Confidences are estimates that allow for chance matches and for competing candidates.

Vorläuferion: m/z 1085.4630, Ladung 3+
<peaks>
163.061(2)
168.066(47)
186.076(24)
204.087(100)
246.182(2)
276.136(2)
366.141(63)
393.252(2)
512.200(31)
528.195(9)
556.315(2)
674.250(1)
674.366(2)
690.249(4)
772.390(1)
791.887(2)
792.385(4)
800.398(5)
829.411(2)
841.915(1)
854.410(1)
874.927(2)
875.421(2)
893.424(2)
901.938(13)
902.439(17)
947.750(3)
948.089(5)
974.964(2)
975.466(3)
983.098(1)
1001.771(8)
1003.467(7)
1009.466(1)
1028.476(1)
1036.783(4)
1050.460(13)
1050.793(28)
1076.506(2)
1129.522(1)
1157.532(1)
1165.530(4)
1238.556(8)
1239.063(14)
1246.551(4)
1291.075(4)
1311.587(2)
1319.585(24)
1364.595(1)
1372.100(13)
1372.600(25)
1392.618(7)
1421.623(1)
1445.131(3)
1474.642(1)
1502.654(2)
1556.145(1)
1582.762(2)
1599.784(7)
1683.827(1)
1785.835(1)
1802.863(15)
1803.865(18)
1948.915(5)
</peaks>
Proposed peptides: no confident match
Measured neutral mass: 3253.367 Da

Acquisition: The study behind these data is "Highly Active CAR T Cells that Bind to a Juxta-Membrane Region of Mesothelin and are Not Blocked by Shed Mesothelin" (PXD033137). The sample under study is from Homo sapiens. Conditions of this sample: extract: anti-MSLN affinity-purified shed MSLN, trypsin digest; fraction: fraction 2. enzyme=trypsin. Source instrument: Orbitrap Fusion.